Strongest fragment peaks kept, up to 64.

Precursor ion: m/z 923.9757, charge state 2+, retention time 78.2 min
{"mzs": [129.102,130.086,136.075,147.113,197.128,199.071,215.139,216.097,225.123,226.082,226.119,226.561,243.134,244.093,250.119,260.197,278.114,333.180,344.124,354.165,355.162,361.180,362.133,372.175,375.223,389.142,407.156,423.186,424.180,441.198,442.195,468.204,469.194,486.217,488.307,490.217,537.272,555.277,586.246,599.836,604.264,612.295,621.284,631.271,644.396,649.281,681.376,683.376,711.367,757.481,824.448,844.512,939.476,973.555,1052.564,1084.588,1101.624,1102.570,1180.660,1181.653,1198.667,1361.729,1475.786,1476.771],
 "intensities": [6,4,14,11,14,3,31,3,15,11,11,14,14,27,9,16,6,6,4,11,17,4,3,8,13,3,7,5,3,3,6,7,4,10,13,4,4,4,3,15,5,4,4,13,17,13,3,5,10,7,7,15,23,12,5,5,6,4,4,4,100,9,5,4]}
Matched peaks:
mz,ion
147.113,y1
260.197,y2
375.223,y3
488.307,y4
644.396,y6
757.481,y7
844.512,y8
973.555,y9
1198.667,y11
599.836,y11²⁺
1361.729,y12
243.134,b2
372.175,b3
486.217,b4
649.281,b5
129.102,y1-H2O
130.086,y1-NH3
1084.588,y10-NH3
1180.660,y11-H2O
225.123,b2-H2O
354.165,b3-H2O
468.204,b4-H2O
469.194,b4-NH3
631.271,b5-H2O
215.139,a2
621.284,a5
216.097,internal EN-CO
226.082,internal EN-H2O
226.119,internal PQ
244.093,internal EN
250.119,internal NY-CO
278.114,internal NY
355.162,internal PQE
389.142,internal ENY-H2O
407.156,internal ENY
442.195,internal PQES
555.277,internal PQESL
612.295,internal PQESLG
136.075,immonium Y
Peptide: EIENYPQESLGVIDIK (0.99)
Modified residues: none | Calculated monoisotopic mass: 1845.9360 Da | Mass error: +0.5 ppm | Share of listed intensity explained: 77% | Bonds covered: 12 of 15 | From protein: Pyridoxal 5'-phosphate synthase subunit PdxT (pdxT, H9UEX7) | Residues: 87-102 | Residues the ladder does not order: E1-I2, P6-Q7, G11-V12

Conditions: The sample was obtained from Fervidobacterium pennivorans DSM 9078. The study asks which enzymes the thermophilic anaerobe Fervidobacterium pennivorans DSM 9078 uses to degrade chicken feather keratin. Cells were grown with feather or glucose as the sole carbon source, and both the cellular proteome and the exoproteome were analysed by label-free shotgun proteomics. Sample conditions: strain: DSM 9078; genome: CP003260. Enzymatic digestion was performed using trypsin. What were the spectra measured on? Orbitrap Exploris 480.